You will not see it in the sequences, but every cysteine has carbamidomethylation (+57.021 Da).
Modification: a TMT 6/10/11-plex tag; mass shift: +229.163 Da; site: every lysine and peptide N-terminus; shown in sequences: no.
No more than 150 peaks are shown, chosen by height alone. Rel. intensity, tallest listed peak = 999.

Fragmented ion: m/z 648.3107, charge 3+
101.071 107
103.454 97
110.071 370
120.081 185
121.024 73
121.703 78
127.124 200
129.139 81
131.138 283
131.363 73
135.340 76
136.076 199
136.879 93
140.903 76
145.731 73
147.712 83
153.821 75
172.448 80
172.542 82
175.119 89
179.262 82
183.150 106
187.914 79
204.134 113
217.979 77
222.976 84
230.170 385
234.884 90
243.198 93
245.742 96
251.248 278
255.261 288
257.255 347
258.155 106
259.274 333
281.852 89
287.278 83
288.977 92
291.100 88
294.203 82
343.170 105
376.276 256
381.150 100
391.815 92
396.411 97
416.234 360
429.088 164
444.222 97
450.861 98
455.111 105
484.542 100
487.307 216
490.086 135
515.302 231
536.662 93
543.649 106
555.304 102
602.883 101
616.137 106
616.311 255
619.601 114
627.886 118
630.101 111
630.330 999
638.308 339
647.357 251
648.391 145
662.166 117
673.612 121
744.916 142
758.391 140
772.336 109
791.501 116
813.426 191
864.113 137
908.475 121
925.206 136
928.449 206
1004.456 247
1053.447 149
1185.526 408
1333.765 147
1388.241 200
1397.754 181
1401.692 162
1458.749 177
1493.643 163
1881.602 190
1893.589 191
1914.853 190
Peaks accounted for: 630.330 = b4+; 1185.526 = y9+; 230.170 = cleaved tag; 416.234 = b2+; 131.138 = reporter; 515.302 = b3+; 487.307 = a3+; 928.449 = y7+; 127.124 = reporter; 136.076 = imm. Y; 813.426 = y6+; 120.081 = imm. F; 758.391 = b5+; 101.071 = imm. Q; 258.155 = y2-H2O+; 175.119 = y1+; 129.139 = reporter
Top hit: GEVDQPCDFNIYTR
ID confidence: almost certain, 99%
Modifications: only the fixed ones
Molecular formula: C81[13C]4H128N21[15N]O28S
Error: +0.5 ppm
Intensity explained: 30%
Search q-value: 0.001
From protein: Calponin-homology (CH) domain-containing protein (MGAL_10B092334B, A0A8B6CEG0)
Residues: 2336-2349
Protein's organism: Mytilus galloprovincialis
Precursor neutral mass: 1941.910 Da
Order taken from the database: G1-E2, P6-C7, F9-T13

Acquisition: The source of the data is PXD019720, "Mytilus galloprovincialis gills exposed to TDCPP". The origin of the sample is Mytilus galloprovincialis. Experimental condition: run type: fraction series; material: gills; mixed conditions: control, solvent control (acetone) and TDCPP 10 µg/L at 7 and 28 days; extract: high pH reversed-phase peptide fraction; fraction: fraction 3. Protein cleavage by trypsin. Data acquired on LTQ Orbitrap Elite.